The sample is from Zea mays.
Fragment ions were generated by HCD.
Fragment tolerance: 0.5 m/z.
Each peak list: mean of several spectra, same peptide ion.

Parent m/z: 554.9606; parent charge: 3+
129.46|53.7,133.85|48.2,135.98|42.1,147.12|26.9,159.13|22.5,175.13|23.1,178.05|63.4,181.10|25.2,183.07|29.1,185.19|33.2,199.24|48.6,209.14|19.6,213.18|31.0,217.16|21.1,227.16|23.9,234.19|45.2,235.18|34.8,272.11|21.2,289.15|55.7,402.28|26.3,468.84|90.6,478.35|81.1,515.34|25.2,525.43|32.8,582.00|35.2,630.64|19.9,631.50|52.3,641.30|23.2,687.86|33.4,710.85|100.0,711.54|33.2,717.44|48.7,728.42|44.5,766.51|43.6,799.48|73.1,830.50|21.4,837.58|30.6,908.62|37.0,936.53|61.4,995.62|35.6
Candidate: C(cam)QIVLLHASYPFSK
Probability correct: 99%
Mods: carbamidomethylation on C1 | Molecular formula: C77H119N19O20S | Intensity explained: 42% | Bond coverage: 11 of 13 | Stretches of unproven order: C1-Q2, P11-F12
Assignments:
- immonium Y, 135.98
- y1, 147.12
- y2-NH3, 217.16
- y2, 234.19
- b2-NH3, 272.11
- b2, 289.15
- b3, 402.28
- y4, 478.35
- y9++, 525.43
- y10++, 582.00
- y11++, 631.50
- y5, 641.30
- y12++, 687.86
- y6, 728.42
- y7, 799.48
- y8, 936.53